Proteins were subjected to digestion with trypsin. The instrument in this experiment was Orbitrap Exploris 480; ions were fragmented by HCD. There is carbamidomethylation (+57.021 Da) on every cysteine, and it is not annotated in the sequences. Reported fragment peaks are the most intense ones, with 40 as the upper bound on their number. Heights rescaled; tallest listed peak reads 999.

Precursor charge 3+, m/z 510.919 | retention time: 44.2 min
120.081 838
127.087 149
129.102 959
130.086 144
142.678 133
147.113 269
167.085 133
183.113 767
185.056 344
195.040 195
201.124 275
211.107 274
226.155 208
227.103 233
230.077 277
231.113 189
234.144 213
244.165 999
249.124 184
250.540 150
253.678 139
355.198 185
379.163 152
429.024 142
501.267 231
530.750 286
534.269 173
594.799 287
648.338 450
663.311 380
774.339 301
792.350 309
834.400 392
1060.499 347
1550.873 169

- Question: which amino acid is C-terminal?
  Lysine [K].

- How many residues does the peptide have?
  It contains 13 residues.

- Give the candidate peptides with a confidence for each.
  DNLKPEGEFEQPK (very high)

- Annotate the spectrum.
  120.081 imm F; 129.102 y1-H2O; 130.086 y1-NH3; 147.113 y1; 226.155 y2-H2O; 227.103 internal PE; 230.077 b2; 244.165 y2; 355.198 y3-NH3; 501.267 y4; 530.750 y9^2; 594.799 y10^2; 648.338 y5; 834.400 y7; 1060.499 y9

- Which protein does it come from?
  Titin isoform X1 (LOC113495447, A0A7E5VNR1), residues 2135 to 2147.